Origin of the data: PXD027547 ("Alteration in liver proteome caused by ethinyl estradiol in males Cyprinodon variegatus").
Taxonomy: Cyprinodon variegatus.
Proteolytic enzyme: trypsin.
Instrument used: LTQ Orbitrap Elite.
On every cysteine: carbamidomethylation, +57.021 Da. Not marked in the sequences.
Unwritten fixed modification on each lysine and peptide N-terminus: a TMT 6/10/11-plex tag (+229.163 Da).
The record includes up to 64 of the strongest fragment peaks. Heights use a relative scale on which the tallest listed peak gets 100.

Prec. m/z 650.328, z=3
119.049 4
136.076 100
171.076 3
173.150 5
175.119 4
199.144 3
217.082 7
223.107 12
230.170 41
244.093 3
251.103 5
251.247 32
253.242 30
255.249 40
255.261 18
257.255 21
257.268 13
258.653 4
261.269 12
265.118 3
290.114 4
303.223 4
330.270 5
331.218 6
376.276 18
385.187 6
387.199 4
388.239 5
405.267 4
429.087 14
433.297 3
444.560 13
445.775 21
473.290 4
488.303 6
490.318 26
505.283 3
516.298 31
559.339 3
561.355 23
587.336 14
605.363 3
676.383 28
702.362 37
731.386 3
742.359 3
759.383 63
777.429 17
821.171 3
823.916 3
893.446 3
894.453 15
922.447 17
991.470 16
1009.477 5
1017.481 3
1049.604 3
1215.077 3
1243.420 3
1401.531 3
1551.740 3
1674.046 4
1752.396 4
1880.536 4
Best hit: TGQADGYSYTDANK (99%)
Mods: only the fixed ones; Share of listed intensity explained: 63%; Bonds covered: 13 of 13; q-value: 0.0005; Species: Cyprinodon variegatus; Precursor neutral mass: 1947.962 Da; Residues the ladder does not order: none
Marked peaks:
immonium Y: 136.076
TD internal: 217.082
YS-CO internal: 223.107
intact tag: 230.170
ADG internal: 244.093
YS internal: 251.103
YT internal: 265.118
a_1+: 303.223
b_1+: 331.218
y_1+: 376.276
b_2+: 388.239
y_2-NH3+: 473.290
a_3+: 488.303
y_2+: 490.318
b_3+: 516.298
a_4+: 559.339
y_3+: 561.355
b_4+: 587.336
y_4+: 676.383
b_5+: 702.362
a_6+: 731.386
b_6-NH3+: 742.359
b_6+: 759.383
y_5+: 777.429
a_7+: 894.453
b_7+: 922.447
b_8-H2O+: 991.470
b_8+: 1009.477